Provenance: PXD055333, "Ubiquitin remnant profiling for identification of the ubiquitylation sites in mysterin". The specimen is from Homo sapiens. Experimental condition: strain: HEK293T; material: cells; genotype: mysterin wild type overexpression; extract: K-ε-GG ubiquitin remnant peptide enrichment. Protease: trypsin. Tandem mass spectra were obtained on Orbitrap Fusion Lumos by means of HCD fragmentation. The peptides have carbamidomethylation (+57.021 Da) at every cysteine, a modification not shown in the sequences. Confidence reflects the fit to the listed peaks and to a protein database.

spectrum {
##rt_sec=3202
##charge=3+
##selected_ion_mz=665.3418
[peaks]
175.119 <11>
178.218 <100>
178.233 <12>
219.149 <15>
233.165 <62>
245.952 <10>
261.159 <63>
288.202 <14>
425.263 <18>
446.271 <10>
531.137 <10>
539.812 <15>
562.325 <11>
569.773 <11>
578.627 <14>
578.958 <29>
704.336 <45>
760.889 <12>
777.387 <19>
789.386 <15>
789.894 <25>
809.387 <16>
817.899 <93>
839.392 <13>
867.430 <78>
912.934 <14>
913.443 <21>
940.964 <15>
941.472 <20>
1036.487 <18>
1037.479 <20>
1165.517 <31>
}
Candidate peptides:
  IFVGGIK(gg)EDTEEHHLR (prob. 50%)
  LFVGGIK(gg)EDTEEHHLR (prob. 50%)
Leucine and isoleucine cannot be told apart here.
Observed mass: 1993.004 Da
Peak assignments for the leading candidate: y1 +R 175.119, y2 +L 288.202, y3 +H 425.263, y4 +H 562.325, y8 1036.487, y9 +E 1165.517, y10 2+ +K(gg) 704.336, y12 2+ +GI 789.386, y13 2+ +G 817.899, y14 2+ +V 867.430, y14 3+ 578.627, y15 2+ +F 940.964, b2 +IF 261.159, y13-NH3 2+ 809.387, a2 233.165, y12 2+ iso1 789.894, y15 2+ iso1 941.472